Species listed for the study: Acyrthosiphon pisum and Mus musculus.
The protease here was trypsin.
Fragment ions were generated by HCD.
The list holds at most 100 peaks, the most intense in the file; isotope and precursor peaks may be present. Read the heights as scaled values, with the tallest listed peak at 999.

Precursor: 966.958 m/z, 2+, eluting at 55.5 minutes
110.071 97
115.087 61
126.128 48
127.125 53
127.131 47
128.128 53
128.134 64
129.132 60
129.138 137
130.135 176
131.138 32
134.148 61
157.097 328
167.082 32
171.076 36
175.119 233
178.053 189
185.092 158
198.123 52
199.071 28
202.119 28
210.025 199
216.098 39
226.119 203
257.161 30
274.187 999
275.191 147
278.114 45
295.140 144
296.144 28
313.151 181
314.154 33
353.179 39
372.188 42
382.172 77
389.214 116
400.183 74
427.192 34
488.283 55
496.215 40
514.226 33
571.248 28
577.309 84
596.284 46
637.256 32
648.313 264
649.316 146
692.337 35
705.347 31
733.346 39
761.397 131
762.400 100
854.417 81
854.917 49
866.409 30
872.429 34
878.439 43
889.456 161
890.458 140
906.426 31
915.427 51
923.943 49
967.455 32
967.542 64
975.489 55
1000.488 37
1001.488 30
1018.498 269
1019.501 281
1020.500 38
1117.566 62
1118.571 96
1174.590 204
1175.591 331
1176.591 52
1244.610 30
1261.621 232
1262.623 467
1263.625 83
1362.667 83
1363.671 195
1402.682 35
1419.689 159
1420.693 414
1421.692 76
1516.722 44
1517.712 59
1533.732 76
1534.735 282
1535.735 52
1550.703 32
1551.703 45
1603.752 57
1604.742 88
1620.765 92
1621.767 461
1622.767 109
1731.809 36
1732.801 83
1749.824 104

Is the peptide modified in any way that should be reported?
Yes, the peptide bears carbamidomethylation on C14.

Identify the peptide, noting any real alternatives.
  SPQSNGTSGVEQIC[+57.0215]VDVR (0.99)

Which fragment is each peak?
157.10: a2
167.08: b2-H2O
175.12: y1
185.09: b2
198.12: internal-PQ-CO
216.10: internal-QS
226.12: internal-PQ
257.16: y2-NH3
274.19: y2
275.19: y2 M+1
295.14: b3-H2O
296.14: b3-H2O M+1
313.15: b3
314.15: b3 M+1
372.19: y3-NH3
382.17: b4-H2O
389.21: y3
400.18: b4
427.19: internal-PQSN
488.28: y4
496.22: b5-H2O
514.23: b5
571.25: b6
648.31: y5
649.32: y5 M+1
761.40: y6
762.40: y6 M+1
866.41: y16-NH3++
872.43: y7-NH3
889.46: y7
890.46: y7 M+1
1000.49: y8-H2O
1001.49: y8-H2O M+1
1018.50: y8
1019.50: y8 M+1
1020.50: y8 M+2
1117.57: y9
1174.59: y10
1261.62: y11
1362.67: y12
1419.69: y13
1533.73: y14
1603.75: y15-NH3
1604.74: y15-NH3 M+1
1620.77: y15
1731.81: y16-NH3

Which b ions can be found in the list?
b2, b3, b4, b5 and b6.